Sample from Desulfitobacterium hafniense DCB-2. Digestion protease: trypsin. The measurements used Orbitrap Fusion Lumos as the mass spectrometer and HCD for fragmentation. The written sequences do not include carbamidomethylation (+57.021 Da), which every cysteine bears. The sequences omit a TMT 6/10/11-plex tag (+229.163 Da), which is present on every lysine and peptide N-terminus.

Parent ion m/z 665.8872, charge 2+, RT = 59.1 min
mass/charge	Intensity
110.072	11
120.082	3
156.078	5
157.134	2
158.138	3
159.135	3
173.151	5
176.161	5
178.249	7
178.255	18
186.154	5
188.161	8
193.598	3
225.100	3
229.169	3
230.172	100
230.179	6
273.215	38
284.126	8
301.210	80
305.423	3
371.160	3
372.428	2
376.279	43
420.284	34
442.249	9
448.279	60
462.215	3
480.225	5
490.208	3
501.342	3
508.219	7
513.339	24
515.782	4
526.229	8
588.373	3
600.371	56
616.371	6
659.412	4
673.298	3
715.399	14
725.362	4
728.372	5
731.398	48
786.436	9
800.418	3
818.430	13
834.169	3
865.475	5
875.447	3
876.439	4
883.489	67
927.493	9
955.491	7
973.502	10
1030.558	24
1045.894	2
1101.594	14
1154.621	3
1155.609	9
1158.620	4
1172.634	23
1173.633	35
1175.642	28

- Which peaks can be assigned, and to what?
  376.279 y1+ +K
513.339 y2+ +H
600.371 y3+ +S
715.399 y4+ +D
786.436 y5+ +A
883.489 y6+ +P
442.249 y6++
1030.558 y7+ +F
515.782 y7++
301.210 b1+ +A
448.279 b2+ +F
616.371 b4+ +PA
731.398 b5+ +D
818.430 b6+ +S
955.491 b7+ +H
865.475 y6-H2O+
800.418 b6-H2O+
273.215 a1+
420.284 a2+
588.373 a4+
927.493 a7+
225.100 internal SH
284.126 internal PAD
371.160 internal PADS
508.219 internal PADSH
110.072 imm H
120.082 imm F
230.172 cleaved tag

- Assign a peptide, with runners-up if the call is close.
  1. AFPADSHK: almost certain

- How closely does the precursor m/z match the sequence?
  By calculation the m/z is 665.8796, which means an error of +11.4 ppm.

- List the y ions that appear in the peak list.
  y1, y2, y3, y4, y5, y6 and y7.